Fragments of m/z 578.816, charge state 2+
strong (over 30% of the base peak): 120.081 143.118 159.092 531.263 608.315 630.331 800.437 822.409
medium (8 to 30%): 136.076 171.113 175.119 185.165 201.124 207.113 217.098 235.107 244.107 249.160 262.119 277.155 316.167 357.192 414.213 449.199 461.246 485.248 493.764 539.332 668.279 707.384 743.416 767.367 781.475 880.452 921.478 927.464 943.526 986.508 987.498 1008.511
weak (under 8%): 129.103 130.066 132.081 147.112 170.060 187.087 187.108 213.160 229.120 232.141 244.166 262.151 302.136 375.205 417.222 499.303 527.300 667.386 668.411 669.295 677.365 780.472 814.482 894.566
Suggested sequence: GLWGLVNNAGR, 0.80; else GLWGIVNNAGR, 0.15
Assignments (top candidate):
143.118,a2+
159.092,imm. W
171.113,b2+
175.119,y1+
185.165,internal LV-CO
213.160,internal LV
232.141,y2+
244.107,internal WG
357.192,b3+
414.213,b4+
417.222,y4+
485.248,y9-NH3++
493.764,y9++
499.303,a5+
527.300,b5+
531.263,y5+
630.331,y6+
743.416,y7+
800.437,y8+
986.508,y9+
Probably mixed in: FSVDVFGQTR (2+, m/z 578.29): b2+ 235.107, y4+ 461.246, y5+ 608.315, y6+ 707.384, y7+ 822.409, y8+ 921.478, y9+ 1008.511

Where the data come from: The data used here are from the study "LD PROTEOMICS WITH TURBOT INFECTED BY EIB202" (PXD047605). The sample comes from Scophthalmus maximus. Sample details: material: liver lipid droplets; time: 48 hours post-injection; treatment: PBS injection (control). Proteins were cut into peptides with trypsin. The fragmentation method was HCD, and the measurements were made on Q Exactive HF.